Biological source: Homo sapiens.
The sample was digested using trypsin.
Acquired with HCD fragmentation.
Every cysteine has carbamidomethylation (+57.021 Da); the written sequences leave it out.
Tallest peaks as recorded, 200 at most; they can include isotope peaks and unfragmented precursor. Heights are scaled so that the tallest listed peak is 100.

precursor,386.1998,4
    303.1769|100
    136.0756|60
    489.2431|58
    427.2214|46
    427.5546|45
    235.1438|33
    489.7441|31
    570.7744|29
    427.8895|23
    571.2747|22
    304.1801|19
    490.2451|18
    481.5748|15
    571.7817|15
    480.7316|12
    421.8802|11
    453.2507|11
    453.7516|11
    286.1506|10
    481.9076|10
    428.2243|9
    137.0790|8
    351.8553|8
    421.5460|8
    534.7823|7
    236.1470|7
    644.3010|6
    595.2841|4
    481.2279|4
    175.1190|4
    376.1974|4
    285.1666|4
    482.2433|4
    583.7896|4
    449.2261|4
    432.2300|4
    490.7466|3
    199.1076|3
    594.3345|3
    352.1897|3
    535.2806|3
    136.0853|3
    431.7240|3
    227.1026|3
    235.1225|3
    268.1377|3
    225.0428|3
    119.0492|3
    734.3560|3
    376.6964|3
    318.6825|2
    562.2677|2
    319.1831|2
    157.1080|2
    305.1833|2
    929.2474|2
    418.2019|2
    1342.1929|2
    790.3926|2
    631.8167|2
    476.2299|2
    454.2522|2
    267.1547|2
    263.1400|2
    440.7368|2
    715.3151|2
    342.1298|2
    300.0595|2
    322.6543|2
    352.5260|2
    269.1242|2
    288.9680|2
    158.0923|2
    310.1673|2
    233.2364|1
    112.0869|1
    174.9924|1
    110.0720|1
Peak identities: 175.1190 y1 | 303.1769 y2 | 418.2019 y3 | 644.3010 y5 | 322.6543 y5^2 | 449.2261 y7^2 | 351.8553 y8^3 | 427.2214 y10^3 | 481.5748 y11^3 | 263.1400 b2 | 489.2431 b4 | 157.1080 y1-H2O | 158.0923 y1-NH3 | 285.1666 y2-H2O | 286.1506 y2-NH3 | 631.8167 y10-NH3^2 | 440.7368 b7-H2O^2 | 235.1438 a2 | 199.1076 int. PE-CO | 227.1026 int. PE | 342.1298 int. PED | 595.2841 int. PRPED | 112.0869 immonium R-NH3 | 136.0756 immonium Y | 137.0790 immonium Y+i | 236.1470 a2+i | 304.1801 y2+i | 305.1833 y2+2i | 352.1897 y8^3+i | 352.5260 y8^3+2i | 427.5546 y10^3+i | 427.8895 y10^3+2i | 428.2243 y10^3+3i | 481.9076 y11^3+i | 482.2433 y11^3+2i | 490.2451 b4+i
Sequences that fit:
* VYPERPRPEDQR (prob. 99%)
PTMs: none | Formula: C66H104N22O21 | Calculated monoisotopic mass: 1540.7746 Da | Explained intensity: 69% | Protein: Homocysteine-responsive endoplasmic reticulum-resident ubiquitin-like domain member 1 protein (HERPUD1, Q15011) | Location: 44-55 | Protein's organism: Homo sapiens | Measured neutral mass: 1540.770 Da | Order taken from the database: P3-E4, P6-R7, P8-E9